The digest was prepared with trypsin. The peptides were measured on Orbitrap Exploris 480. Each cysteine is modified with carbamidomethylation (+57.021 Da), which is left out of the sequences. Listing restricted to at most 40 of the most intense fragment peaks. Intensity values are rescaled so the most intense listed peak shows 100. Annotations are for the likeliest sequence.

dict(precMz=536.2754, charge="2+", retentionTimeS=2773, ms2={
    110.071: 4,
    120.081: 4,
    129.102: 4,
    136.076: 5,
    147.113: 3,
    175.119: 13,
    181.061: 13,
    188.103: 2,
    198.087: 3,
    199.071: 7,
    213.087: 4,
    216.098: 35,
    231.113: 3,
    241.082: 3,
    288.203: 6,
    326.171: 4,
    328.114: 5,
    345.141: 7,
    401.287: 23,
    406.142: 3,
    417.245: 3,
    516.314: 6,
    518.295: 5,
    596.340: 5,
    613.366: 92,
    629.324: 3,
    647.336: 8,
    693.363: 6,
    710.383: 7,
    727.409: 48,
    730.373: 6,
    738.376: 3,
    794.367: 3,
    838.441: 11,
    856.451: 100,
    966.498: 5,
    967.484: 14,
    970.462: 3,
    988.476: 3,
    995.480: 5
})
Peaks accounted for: y1 +R at 175.119; y2 +L at 288.203; y3 +I at 401.287; y4 +D at 516.314; y5 +P at 613.366; y6 +N at 727.409; y7 +E at 856.451; b2 +SQ at 216.098; b3 +E at 345.141; y5-NH3 at 596.340; y6-NH3 at 710.383; y7-H2O at 838.441; y8-H2O at 966.498; y8-NH3 at 967.484; b2-H2O at 198.087; b2-NH3 at 199.071; b3-NH3 at 328.114; a2 at 188.103; int PD at 213.087; int PDI at 326.171
Possible peptides:
  SQENPDILR: 99%
PTMs: none
Calculated monoisotopic mass: 1070.5356 Da
Intensity explained: 82%
Backbone bonds with an ion: 7 of 8
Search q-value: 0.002
Neutral mass: 1070.536 Da